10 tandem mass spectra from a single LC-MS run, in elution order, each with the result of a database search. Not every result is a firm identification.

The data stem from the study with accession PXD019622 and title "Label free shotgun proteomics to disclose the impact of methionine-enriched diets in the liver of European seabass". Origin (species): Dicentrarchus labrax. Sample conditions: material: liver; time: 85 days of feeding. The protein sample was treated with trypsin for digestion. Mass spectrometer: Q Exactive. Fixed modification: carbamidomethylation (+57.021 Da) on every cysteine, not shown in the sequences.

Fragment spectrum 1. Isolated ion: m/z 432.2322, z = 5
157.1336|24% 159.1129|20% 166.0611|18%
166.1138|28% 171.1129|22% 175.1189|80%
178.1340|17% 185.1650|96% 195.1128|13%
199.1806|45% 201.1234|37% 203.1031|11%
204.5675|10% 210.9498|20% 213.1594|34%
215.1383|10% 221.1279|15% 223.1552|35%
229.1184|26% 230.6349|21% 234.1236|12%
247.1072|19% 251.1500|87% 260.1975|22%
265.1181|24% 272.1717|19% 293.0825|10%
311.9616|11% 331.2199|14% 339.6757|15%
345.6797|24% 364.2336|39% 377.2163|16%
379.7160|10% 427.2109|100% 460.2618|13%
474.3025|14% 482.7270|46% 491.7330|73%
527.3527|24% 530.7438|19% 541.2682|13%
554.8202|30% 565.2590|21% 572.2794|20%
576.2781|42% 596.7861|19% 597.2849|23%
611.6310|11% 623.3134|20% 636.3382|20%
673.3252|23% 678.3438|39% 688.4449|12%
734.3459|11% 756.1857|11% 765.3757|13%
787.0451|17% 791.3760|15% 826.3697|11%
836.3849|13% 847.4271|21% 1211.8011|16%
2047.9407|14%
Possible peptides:
#1 VILHLKEDQVEYTEERR (confidence 0.99)
Modified residues: none; Molecular formula: C94H153N27O31; Theoretical neutral mass: 2156.1226 Da; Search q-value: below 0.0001; Protein match: Heat shock protein 90, alpha (cytosolic), class A member 1, tandem duplicate 2 (hsp90aa1.2, A0A8C4DEJ3)
Ions assigned:
157.1336|24%[unassigned] 159.1129|20%[unassigned] 166.0611|18%[unassigned]
166.1138|28%[y2²⁺] 171.1129|22%[unassigned] 175.1189|80%[y1]
178.1340|17%[unassigned] 185.1650|96%[a2] 195.1128|13%[unassigned]
199.1806|45%[unassigned] 201.1234|37%[unassigned] 203.1031|11%[unassigned]
204.5675|10%[unassigned] 210.9498|20%[unassigned] 213.1594|34%[b2]
215.1383|10%[unassigned] 221.1279|15%[unassigned] 223.1552|35%[unassigned]
229.1184|26%[unassigned] 230.6349|21%[y3²⁺] 234.1236|12%[unassigned]
247.1072|19%[unassigned] 251.1500|87%[unassigned] 260.1975|22%[unassigned]
265.1181|24%[unassigned] 272.1717|19%[unassigned] 293.0825|10%[unassigned]
311.9616|11%[unassigned] 331.2199|14%[y2] 339.6757|15%[unassigned]
345.6797|24%[y5²⁺] 364.2336|39%[ILH internal] 377.2163|16%[unassigned]
379.7160|10%[unassigned] 427.2109|100%[y6²⁺] 460.2618|13%[y3]
474.3025|14%[unassigned] 482.7270|46%[y7-H2O²⁺] 491.7330|73%[y7²⁺]
527.3527|24%[unassigned] 530.7438|19%[unassigned] 541.2682|13%[y8²⁺]
554.8202|30%[unassigned] 565.2590|21%[unassigned] 572.2794|20%[y4-NH3]
576.2781|42%[unassigned] 596.7861|19%[y9-NH3²⁺] 597.2849|23%[y9-NH3²⁺ 13C]
611.6310|11%[unassigned] 623.3134|20%[unassigned] 636.3382|20%[unassigned]
673.3252|23%[y5-NH3] 678.3438|39%[unassigned] 688.4449|12%[unassigned]
734.3459|11%[unassigned] 756.1857|11%[unassigned] 765.3757|13%[unassigned]
787.0451|17%[unassigned] 791.3760|15%[y12²⁺] 826.3697|11%[unassigned]
836.3849|13%[y6-NH3] 847.4271|21%[unassigned] 1211.8011|16%[unassigned]
2047.9407|14%[unassigned]

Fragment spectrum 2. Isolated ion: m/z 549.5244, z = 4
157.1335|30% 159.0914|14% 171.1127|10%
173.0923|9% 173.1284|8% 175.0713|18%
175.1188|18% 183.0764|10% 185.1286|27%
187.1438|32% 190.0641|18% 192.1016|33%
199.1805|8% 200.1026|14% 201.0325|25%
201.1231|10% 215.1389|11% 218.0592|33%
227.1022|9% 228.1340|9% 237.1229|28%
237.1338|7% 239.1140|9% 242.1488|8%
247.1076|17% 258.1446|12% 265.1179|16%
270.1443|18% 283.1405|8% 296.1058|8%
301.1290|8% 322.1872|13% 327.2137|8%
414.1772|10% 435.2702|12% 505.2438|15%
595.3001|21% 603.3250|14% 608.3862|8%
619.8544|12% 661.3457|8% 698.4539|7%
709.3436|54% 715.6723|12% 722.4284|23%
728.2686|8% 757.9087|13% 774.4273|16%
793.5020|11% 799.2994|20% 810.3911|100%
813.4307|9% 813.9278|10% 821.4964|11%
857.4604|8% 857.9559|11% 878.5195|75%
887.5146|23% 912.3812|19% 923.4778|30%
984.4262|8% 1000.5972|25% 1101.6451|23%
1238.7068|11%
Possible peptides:
#1 GCYTAQFEHTILLRPTCK (confidence 0.99)
Modified residues: only the fixed ones; Molecular formula: C96H151N27O28S2; Theoretical neutral mass: 2194.0663 Da; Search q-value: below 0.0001; Protein match: Methionine aminopeptidase 2 (METAP2, A0A8C4IL19)
Ions assigned:
157.1335|30%[unassigned] 159.0914|14%[unassigned] 171.1127|10%[unassigned]
173.0923|9%[unassigned] 173.1284|8%[unassigned] 175.0713|18%[unassigned]
175.1188|18%[unassigned] 183.0764|10%[unassigned] 185.1286|27%[unassigned]
187.1438|32%[unassigned] 190.0641|18%[a2] 192.1016|33%[unassigned]
199.1805|8%[unassigned] 200.1026|14%[unassigned] 201.0325|25%[unassigned]
201.1231|10%[unassigned] 215.1389|11%[unassigned] 218.0592|33%[b2]
227.1022|9%[unassigned] 228.1340|9%[unassigned] 237.1229|28%[unassigned]
237.1338|7%[unassigned] 239.1140|9%[unassigned] 242.1488|8%[unassigned]
247.1076|17%[unassigned] 258.1446|12%[unassigned] 265.1179|16%[unassigned]
270.1443|18%[unassigned] 283.1405|8%[unassigned] 296.1058|8%[unassigned]
301.1290|8%[unassigned] 322.1872|13%[unassigned] 327.2137|8%[unassigned]
414.1772|10%[unassigned] 435.2702|12%[unassigned] 505.2438|15%[y4]
595.3001|21%[unassigned] 603.3250|14%[unassigned] 608.3862|8%[unassigned]
619.8544|12%[y10²⁺] 661.3457|8%[y5] 698.4539|7%[unassigned]
709.3436|54%[unassigned] 715.6723|12%[unassigned] 722.4284|23%[unassigned]
728.2686|8%[unassigned] 757.9087|13%[y12²⁺] 774.4273|16%[y6]
793.5020|11%[unassigned] 799.2994|20%[unassigned] 810.3911|100%[unassigned]
813.4307|9%[y13-NH3²⁺] 813.9278|10%[y13-NH3²⁺ 13C] 821.4964|11%[unassigned]
857.4604|8%[y14²⁺] 857.9559|11%[y14²⁺ 13C] 878.5195|75%[unassigned]
887.5146|23%[y7] 912.3812|19%[unassigned] 923.4778|30%[unassigned]
984.4262|8%[unassigned] 1000.5972|25%[y8] 1101.6451|23%[y9]
1238.7068|11%[y10]

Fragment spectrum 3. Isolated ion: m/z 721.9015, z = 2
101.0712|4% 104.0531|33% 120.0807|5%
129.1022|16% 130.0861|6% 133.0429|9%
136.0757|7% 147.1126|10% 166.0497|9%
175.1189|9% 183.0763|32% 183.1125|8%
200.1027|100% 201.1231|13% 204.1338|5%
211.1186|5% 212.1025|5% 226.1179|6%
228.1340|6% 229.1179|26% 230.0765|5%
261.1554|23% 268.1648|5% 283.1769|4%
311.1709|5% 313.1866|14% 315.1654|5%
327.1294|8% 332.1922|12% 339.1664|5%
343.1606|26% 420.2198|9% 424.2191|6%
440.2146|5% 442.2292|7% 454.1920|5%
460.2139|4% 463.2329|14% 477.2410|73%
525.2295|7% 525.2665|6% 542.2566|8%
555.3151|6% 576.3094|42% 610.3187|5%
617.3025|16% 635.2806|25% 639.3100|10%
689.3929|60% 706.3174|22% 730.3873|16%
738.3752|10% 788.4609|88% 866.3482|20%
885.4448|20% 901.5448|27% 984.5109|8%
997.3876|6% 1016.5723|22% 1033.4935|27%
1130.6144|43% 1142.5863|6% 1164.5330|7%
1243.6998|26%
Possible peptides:
#1 AQINDIVLVGGSTR (confidence 0.99)
Modified residues: none; Molecular formula: C61H107N19O21; Theoretical neutral mass: 1441.7889 Da; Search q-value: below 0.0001; Protein match: Heat shock protein family A (Hsp70) member 8b (hspa8b, A0A8C4H2L7)
Ions assigned:
101.0712|4%[Q immonium] 104.0531|33%[unassigned] 120.0807|5%[unassigned]
129.1022|16%[unassigned] 130.0861|6%[unassigned] 133.0429|9%[unassigned]
136.0757|7%[unassigned] 147.1126|10%[unassigned] 166.0497|9%[unassigned]
175.1189|9%[y1] 183.0763|32%[b2-NH3] 183.1125|8%[unassigned]
200.1027|100%[b2] 201.1231|13%[DI-CO internal] 204.1338|5%[unassigned]
211.1186|5%[unassigned] 212.1025|5%[unassigned] 226.1179|6%[unassigned]
228.1340|6%[IN internal] 229.1179|26%[DI internal] 230.0765|5%[ND internal]
261.1554|23%[unassigned] 268.1648|5%[unassigned] 283.1769|4%[unassigned]
311.1709|5%[unassigned] 313.1866|14%[b3] 315.1654|5%[unassigned]
327.1294|8%[unassigned] 332.1922|12%[unassigned] 339.1664|5%[unassigned]
343.1606|26%[IND internal] 420.2198|9%[y4] 424.2191|6%[unassigned]
440.2146|5%[unassigned] 442.2292|7%[NDIV internal] 454.1920|5%[unassigned]
460.2139|4%[y5-NH3] 463.2329|14%[unassigned] 477.2410|73%[y5]
525.2295|7%[b5-NH3] 525.2665|6%[unassigned] 542.2566|8%[b5]
555.3151|6%[unassigned] 576.3094|42%[y6] 610.3187|5%[unassigned]
617.3025|16%[unassigned] 635.2806|25%[unassigned] 639.3100|10%[unassigned]
689.3929|60%[y7] 706.3174|22%[unassigned] 730.3873|16%[unassigned]
738.3752|10%[unassigned] 788.4609|88%[y8] 866.3482|20%[unassigned]
885.4448|20%[unassigned] 901.5448|27%[y9] 984.5109|8%[unassigned]
997.3876|6%[unassigned] 1016.5723|22%[y10] 1033.4935|27%[unassigned]
1130.6144|43%[y11] 1142.5863|6%[unassigned] 1164.5330|7%[unassigned]
1243.6998|26%[y12]

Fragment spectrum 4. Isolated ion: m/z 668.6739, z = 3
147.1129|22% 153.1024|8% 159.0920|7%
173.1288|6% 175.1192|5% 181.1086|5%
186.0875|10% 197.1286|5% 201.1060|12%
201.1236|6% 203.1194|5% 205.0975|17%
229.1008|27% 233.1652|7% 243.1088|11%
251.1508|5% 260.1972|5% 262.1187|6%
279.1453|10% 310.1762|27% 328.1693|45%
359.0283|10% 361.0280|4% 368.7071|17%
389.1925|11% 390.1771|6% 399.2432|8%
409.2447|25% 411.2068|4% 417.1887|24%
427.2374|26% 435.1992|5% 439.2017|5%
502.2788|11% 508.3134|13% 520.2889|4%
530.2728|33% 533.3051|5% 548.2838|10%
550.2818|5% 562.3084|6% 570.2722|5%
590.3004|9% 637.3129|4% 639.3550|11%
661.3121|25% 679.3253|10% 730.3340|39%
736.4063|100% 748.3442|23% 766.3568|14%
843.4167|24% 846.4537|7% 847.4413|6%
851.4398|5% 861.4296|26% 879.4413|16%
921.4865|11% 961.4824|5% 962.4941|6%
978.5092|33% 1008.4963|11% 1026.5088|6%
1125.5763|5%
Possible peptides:
#1 EPAHLMSLFGGQPMVVYK (confidence 0.99)
Modified residues: none; Molecular formula: C92H142N22O24S2; Theoretical neutral mass: 2003.0009 Da; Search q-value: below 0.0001
Ions assigned:
147.1129|22%[y1] 153.1024|8%[unassigned] 159.0920|7%[unassigned]
173.1288|6%[SL-CO internal] 175.1192|5%[unassigned] 181.1086|5%[unassigned]
186.0875|10%[GQ internal] 197.1286|5%[unassigned] 201.1060|12%[PM-CO internal]
201.1236|6%[SL internal] 203.1194|5%[unassigned] 205.0975|17%[FG internal]
229.1008|27%[PM internal] 233.1652|7%[unassigned] 243.1088|11%[GGQ internal]
251.1508|5%[HL internal] 260.1972|5%[unassigned] 262.1187|6%[FGG internal]
279.1453|10%[unassigned] 310.1762|27%[y2] 328.1693|45%[PMV internal]
359.0283|10%[unassigned] 361.0280|4%[unassigned] 368.7071|17%[y6²⁺]
389.1925|11%[unassigned] 390.1771|6%[FGGQ internal] 399.2432|8%[unassigned]
409.2447|25%[y3] 411.2068|4%[unassigned] 417.1887|24%[b4-H2O]
427.2374|26%[PMVV internal] 435.1992|5%[b4] 439.2017|5%[unassigned]
502.2788|11%[unassigned] 508.3134|13%[y4] 520.2889|4%[a5]
530.2728|33%[b5-H2O] 533.3051|5%[unassigned] 548.2838|10%[b5]
550.2818|5%[PAHLM internal] 562.3084|6%[unassigned] 570.2722|5%[unassigned]
590.3004|9%[PMVVY internal] 637.3129|4%[PAHLMS internal] 639.3550|11%[y5]
661.3121|25%[b6-H2O] 679.3253|10%[b6] 730.3340|39%[unassigned]
736.4063|100%[y6] 748.3442|23%[b7-H2O] 766.3568|14%[b7]
843.4167|24%[unassigned] 846.4537|7%[unassigned] 847.4413|6%[y7-NH3]
851.4398|5%[a8] 861.4296|26%[b8-H2O] 879.4413|16%[b8]
921.4865|11%[y8] 961.4824|5%[y9-NH3] 962.4941|6%[y9-NH3 13C]
978.5092|33%[y9] 1008.4963|11%[b9-H2O] 1026.5088|6%[b9]
1125.5763|5%[y10]

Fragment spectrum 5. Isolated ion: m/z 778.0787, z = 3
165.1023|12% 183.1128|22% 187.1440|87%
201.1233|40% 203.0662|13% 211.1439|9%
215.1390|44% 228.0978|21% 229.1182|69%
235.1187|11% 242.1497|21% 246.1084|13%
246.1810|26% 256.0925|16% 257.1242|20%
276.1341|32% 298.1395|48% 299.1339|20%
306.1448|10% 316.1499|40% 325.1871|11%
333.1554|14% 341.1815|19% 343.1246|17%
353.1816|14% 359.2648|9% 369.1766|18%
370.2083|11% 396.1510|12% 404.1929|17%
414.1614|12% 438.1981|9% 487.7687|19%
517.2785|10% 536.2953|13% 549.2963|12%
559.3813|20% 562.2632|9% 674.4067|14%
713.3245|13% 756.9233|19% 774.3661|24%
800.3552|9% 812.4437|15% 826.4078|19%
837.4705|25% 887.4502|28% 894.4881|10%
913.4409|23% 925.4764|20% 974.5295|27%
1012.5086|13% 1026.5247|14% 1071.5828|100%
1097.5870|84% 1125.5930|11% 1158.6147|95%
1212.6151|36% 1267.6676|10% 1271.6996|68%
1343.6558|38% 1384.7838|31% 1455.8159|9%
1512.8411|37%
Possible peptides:
#1 LDSASAFQGAIISPHYDSLLVK (confidence 0.99)
Modified residues: none; Molecular formula: C106H166N26O33; Theoretical neutral mass: 2331.2111 Da; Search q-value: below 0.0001; Protein match: Pyruvate carboxylase (LOC127379184, A0A8C4HME9)
Ions assigned:
165.1023|12%[unassigned] 183.1128|22%[unassigned] 187.1440|87%[unassigned]
201.1233|40%[a2] 203.0662|13%[DS internal] 211.1439|9%[unassigned]
215.1390|44%[unassigned] 228.0978|21%[SAS-H2O internal] 229.1182|69%[b2]
235.1187|11%[PH internal] 242.1497|21%[GAI internal] 246.1084|13%[SAS internal]
246.1810|26%[y2] 256.0925|16%[unassigned] 257.1242|20%[QGA internal]
276.1341|32%[FQ internal] 298.1395|48%[b3-H2O] 299.1339|20%[unassigned]
306.1448|10%[SAF internal] 316.1499|40%[b3] 325.1871|11%[unassigned]
333.1554|14%[FQG internal] 341.1815|19%[unassigned] 343.1246|17%[unassigned]
353.1816|14%[unassigned] 359.2648|9%[y3] 369.1766|18%[b4-H2O]
370.2083|11%[QGAI internal] 396.1510|12%[unassigned] 404.1929|17%[AFQG internal]
414.1614|12%[unassigned] 438.1981|9%[unassigned] 487.7687|19%[y8²⁺]
517.2785|10%[unassigned] 536.2953|13%[y9²⁺] 549.2963|12%[unassigned]
559.3813|20%[y5] 562.2632|9%[unassigned] 674.4067|14%[y6]
713.3245|13%[PHYDSL internal] 756.9233|19%[y14²⁺] 774.3661|24%[unassigned]
800.3552|9%[unassigned] 812.4437|15%[y15-NH3²⁺] 826.4078|19%[unassigned]
837.4705|25%[y7] 887.4502|28%[unassigned] 894.4881|10%[y16²⁺]
913.4409|23%[unassigned] 925.4764|20%[unassigned] 974.5295|27%[y8]
1012.5086|13%[unassigned] 1026.5247|14%[unassigned] 1071.5828|100%[y9]
1097.5870|84%[unassigned] 1125.5930|11%[unassigned] 1158.6147|95%[y10]
1212.6151|36%[unassigned] 1267.6676|10%[unassigned] 1271.6996|68%[y11]
1343.6558|38%[unassigned] 1384.7838|31%[y12] 1455.8159|9%[y13]
1512.8411|37%[y14]

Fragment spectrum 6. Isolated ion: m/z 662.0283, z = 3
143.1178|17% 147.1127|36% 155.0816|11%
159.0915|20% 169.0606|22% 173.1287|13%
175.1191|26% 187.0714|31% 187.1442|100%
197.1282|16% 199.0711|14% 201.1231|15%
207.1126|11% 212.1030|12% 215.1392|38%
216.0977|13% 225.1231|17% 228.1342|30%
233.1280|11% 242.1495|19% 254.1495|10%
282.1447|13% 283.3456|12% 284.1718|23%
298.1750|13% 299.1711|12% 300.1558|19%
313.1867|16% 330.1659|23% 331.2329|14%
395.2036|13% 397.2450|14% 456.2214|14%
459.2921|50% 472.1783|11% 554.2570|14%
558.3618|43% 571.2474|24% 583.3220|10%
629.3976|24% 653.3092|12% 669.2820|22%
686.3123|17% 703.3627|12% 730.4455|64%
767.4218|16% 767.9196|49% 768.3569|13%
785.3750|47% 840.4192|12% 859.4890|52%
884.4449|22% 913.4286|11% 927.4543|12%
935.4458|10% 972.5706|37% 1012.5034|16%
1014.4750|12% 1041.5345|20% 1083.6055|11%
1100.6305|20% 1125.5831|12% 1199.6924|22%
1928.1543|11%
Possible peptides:
#1 TLDGGQNVVQLETAVGAAIK (confidence 0.99)
Modified residues: none; Molecular formula: C85H146N24O30; Theoretical neutral mass: 1983.0637 Da; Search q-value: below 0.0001; Protein match: UTP--glucose-1-phosphate uridylyltransferase (ugp2b, A0A8C4FEI9)
Ions assigned:
143.1178|17%[unassigned] 147.1127|36%[y1] 155.0816|11%[unassigned]
159.0915|20%[unassigned] 169.0606|22%[unassigned] 173.1287|13%[unassigned]
175.1191|26%[unassigned] 187.0714|31%[unassigned] 187.1442|100%[a2]
197.1282|16%[b2-H2O] 199.0711|14%[unassigned] 201.1231|15%[unassigned]
207.1126|11%[unassigned] 212.1030|12%[unassigned] 215.1392|38%[b2]
216.0977|13%[unassigned] 225.1231|17%[unassigned] 228.1342|30%[VQ internal]
233.1280|11%[unassigned] 242.1495|19%[QL internal] 254.1495|10%[unassigned]
282.1447|13%[unassigned] 283.3456|12%[unassigned] 284.1718|23%[unassigned]
298.1750|13%[unassigned] 299.1711|12%[AVGA internal] 300.1558|19%[unassigned]
313.1867|16%[NVV internal] 330.1659|23%[b3] 331.2329|14%[y3]
395.2036|13%[unassigned] 397.2450|14%[unassigned] 456.2214|14%[unassigned]
459.2921|50%[y5] 472.1783|11%[unassigned] 554.2570|14%[b6-H2O]
558.3618|43%[y6] 571.2474|24%[unassigned] 583.3220|10%[unassigned]
629.3976|24%[y7] 653.3092|12%[unassigned] 669.2820|22%[b7-NH3]
686.3123|17%[b7] 703.3627|12%[unassigned] 730.4455|64%[y8]
767.4218|16%[unassigned] 767.9196|49%[unassigned] 768.3569|13%[b8-NH3]
785.3750|47%[b8] 840.4192|12%[unassigned] 859.4890|52%[y9]
884.4449|22%[b9] 913.4286|11%[unassigned] 927.4543|12%[unassigned]
935.4458|10%[unassigned] 972.5706|37%[y10] 1012.5034|16%[b10]
1014.4750|12%[unassigned] 1041.5345|20%[unassigned] 1083.6055|11%[y11-NH3]
1100.6305|20%[y11] 1125.5831|12%[b11] 1199.6924|22%[y12]
1928.1543|11%[unassigned]

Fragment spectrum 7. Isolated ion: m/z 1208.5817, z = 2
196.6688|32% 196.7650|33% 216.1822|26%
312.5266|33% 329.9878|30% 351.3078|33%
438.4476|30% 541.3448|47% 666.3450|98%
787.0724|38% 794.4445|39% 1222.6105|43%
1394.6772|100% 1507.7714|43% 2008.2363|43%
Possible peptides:
#1 GVDDLDFFIGDEAIDKPSYATK (confidence 0.60)
#2 other (confidence 0.40)
Ions assigned:
196.6688|32%[unassigned] 196.7650|33%[unassigned] 216.1822|26%[unassigned]
312.5266|33%[unassigned] 329.9878|30%[unassigned] 351.3078|33%[unassigned]
438.4476|30%[unassigned] 541.3448|47%[unassigned] 666.3450|98%[y6]
787.0724|38%[unassigned] 794.4445|39%[y7] 1222.6105|43%[y11]
1394.6772|100%[y13] 1507.7714|43%[y14] 2008.2363|43%[unassigned]

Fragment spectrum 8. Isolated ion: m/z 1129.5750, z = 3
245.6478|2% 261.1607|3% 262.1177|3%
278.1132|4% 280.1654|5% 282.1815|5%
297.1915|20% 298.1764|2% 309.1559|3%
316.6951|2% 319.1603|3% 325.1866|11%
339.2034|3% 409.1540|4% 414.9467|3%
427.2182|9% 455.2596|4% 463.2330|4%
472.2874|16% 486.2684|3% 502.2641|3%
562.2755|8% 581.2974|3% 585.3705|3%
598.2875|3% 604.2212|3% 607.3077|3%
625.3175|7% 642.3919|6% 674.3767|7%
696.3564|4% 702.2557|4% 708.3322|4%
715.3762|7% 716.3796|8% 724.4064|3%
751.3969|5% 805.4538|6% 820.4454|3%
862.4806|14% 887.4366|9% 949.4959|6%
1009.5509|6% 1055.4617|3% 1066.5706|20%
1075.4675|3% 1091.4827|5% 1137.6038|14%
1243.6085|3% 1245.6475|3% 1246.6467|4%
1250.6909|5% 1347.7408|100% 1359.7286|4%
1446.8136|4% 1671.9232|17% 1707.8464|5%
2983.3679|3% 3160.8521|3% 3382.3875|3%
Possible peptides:
#1 LFNYMYSTAPTPSLEPGAVPLAGFGYGLPISR (confidence 0.90)
Modified residues: none; Molecular formula: C159H236N36O44S; Theoretical neutral mass: 3385.7057 Da; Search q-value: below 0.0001
Ions assigned:
245.6478|2%[unassigned] 261.1607|3%[b2] 262.1177|3%[FN internal]
278.1132|4%[NY internal] 280.1654|5%[PSL-H2O internal] 282.1815|5%[PLA internal]
297.1915|20%[unassigned] 298.1764|2%[PSL internal] 309.1559|3%[unassigned]
316.6951|2%[unassigned] 319.1603|3%[unassigned] 325.1866|11%[PGAV internal]
339.2034|3%[PLAG internal] 409.1540|4%[NYM internal] 414.9467|3%[unassigned]
427.2182|9%[PSLE internal] 455.2596|4%[y4-NH3] 463.2330|4%[unassigned]
472.2874|16%[y4] 486.2684|3%[PLAGF internal] 502.2641|3%[unassigned]
562.2755|8%[unassigned] 581.2974|3%[PSLEPG internal] 585.3705|3%[y5]
598.2875|3%[unassigned] 604.2212|3%[unassigned] 607.3077|3%[unassigned]
625.3175|7%[PTPSLE internal] 642.3919|6%[y6] 674.3767|7%[y13²⁺]
696.3564|4%[unassigned] 702.2557|4%[unassigned] 708.3322|4%[unassigned]
715.3762|7%[unassigned] 716.3796|8%[unassigned] 724.4064|3%[unassigned]
751.3969|5%[unassigned] 805.4538|6%[y7] 820.4454|3%[unassigned]
862.4806|14%[y8] 887.4366|9%[unassigned] 949.4959|6%[unassigned]
1009.5509|6%[y9] 1055.4617|3%[unassigned] 1066.5706|20%[y10]
1075.4675|3%[unassigned] 1091.4827|5%[b9] 1137.6038|14%[y11]
1243.6085|3%[unassigned] 1245.6475|3%[unassigned] 1246.6467|4%[unassigned]
1250.6909|5%[y12] 1347.7408|100%[y13] 1359.7286|4%[y27²⁺]
1446.8136|4%[y14] 1671.9232|17%[y17] 1707.8464|5%[unassigned]
2983.3679|3%[unassigned] 3160.8521|3%[unassigned] 3382.3875|3%[unassigned]

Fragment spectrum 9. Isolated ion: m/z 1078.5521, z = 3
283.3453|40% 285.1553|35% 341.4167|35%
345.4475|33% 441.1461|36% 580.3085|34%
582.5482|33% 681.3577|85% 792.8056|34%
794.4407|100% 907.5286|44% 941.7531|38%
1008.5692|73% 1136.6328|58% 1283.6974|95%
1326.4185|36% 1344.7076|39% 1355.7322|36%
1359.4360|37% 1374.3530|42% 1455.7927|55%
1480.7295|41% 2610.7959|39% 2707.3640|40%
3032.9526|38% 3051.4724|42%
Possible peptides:
#1 NGLSFLETSALDSTNVETAFQTILTEIYR (confidence 0.90)
Modified residues: none; Molecular formula: C143H225N35O50; Theoretical neutral mass: 3232.6140 Da; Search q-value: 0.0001; Protein match: small monomeric GTPase (LOC127351175, A0A8P4G7P1)
Ions assigned:
283.3453|40%[unassigned] 285.1553|35%[b3] 341.4167|35%[unassigned]
345.4475|33%[unassigned] 441.1461|36%[unassigned] 580.3085|34%[y4]
582.5482|33%[unassigned] 681.3577|85%[y5] 792.8056|34%[unassigned]
794.4407|100%[y6] 907.5286|44%[y7] 941.7531|38%[unassigned]
1008.5692|73%[y8] 1136.6328|58%[y9] 1283.6974|95%[y10]
1326.4185|36%[unassigned] 1344.7076|39%[unassigned] 1355.7322|36%[unassigned]
1359.4360|37%[unassigned] 1374.3530|42%[unassigned] 1455.7927|55%[y12]
1480.7295|41%[unassigned] 2610.7959|39%[unassigned] 2707.3640|40%[unassigned]
3032.9526|38%[unassigned] 3051.4724|42%[unassigned]

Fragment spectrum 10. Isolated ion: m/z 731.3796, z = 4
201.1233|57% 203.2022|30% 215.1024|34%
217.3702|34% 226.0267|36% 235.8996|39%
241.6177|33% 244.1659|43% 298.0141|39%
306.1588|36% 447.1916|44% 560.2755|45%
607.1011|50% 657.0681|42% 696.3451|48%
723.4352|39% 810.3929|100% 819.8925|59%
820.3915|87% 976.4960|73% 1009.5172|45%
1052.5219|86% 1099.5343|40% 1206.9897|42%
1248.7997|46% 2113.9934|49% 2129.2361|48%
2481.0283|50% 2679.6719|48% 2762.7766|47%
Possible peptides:
#1 VDTMIVQAISLLDDLDKELNNYIMR (confidence 0.90)
Modified residues: none; Molecular formula: C127H212N32O42S2; Theoretical neutral mass: 2921.4878 Da; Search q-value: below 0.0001; Protein match: Nucleolar protein 58 (nop58, A0A8C4H7H3)
Ions assigned:
201.1233|57%[unassigned] 203.2022|30%[unassigned] 215.1024|34%[b2]
217.3702|34%[unassigned] 226.0267|36%[unassigned] 235.8996|39%[unassigned]
241.6177|33%[unassigned] 244.1659|43%[unassigned] 298.0141|39%[unassigned]
306.1588|36%[y2] 447.1916|44%[b4] 560.2755|45%[b5]
607.1011|50%[unassigned] 657.0681|42%[unassigned] 696.3451|48%[y5]
723.4352|39%[unassigned] 810.3929|100%[y6] 819.8925|59%[y13²⁺]
820.3915|87%[y13²⁺ 13C] 976.4960|73%[y16²⁺] 1009.5172|45%[unassigned]
1052.5219|86%[y8] 1099.5343|40%[unassigned] 1206.9897|42%[unassigned]
1248.7997|46%[unassigned] 2113.9934|49%[unassigned] 2129.2361|48%[unassigned]
2481.0283|50%[unassigned] 2679.6719|48%[unassigned] 2762.7766|47%[unassigned]